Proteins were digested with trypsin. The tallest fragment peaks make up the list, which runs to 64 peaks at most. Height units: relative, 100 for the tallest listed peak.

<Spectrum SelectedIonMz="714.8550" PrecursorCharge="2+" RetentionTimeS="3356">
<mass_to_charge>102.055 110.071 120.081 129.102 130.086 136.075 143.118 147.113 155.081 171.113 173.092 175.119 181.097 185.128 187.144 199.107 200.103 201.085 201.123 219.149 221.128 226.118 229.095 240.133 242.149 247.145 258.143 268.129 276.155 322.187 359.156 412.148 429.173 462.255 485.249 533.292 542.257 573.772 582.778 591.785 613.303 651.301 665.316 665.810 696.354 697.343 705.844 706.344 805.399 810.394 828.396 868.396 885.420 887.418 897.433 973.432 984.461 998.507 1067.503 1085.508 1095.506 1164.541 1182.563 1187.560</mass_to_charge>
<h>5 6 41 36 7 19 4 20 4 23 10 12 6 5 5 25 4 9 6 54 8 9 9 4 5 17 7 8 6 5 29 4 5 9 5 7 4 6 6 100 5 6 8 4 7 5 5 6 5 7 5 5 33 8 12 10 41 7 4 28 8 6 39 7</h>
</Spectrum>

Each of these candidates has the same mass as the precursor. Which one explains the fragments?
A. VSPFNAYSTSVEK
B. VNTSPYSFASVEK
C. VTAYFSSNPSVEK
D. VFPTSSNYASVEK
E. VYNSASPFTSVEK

D
b and y ions matched to peaks: 4 for A, 5 for B, 5 for C, 13 for D and 4 for E.

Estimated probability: 99%
Annotation: Imm-E at 102.06; Imm-F at 120.08; y1-H2O at 129.10; y1-NH3 at 130.09; Imm-Y at 136.08; y1 at 147.11; internal-PT-CO at 171.11; internal-PT-H2O at 181.10; internal-PT at 199.11; a2 at 219.15; b2 at 247.15; y2-H2O at 258.14; y2 at 276.16; y4 at 462.26; y5 at 533.29; y11-H2O(2+) at 582.78; y11(2+) at 591.79; y12(2+) at 665.32; y6 at 696.35; precursor-H2O(2+) at 705.84; precursor-NH3(2+) at 706.34; y7 at 810.39; y8 at 897.43; y9 at 984.46; y10-H2O at 1067.50; y10 at 1085.51; y11-H2O at 1164.54; y11 at 1182.56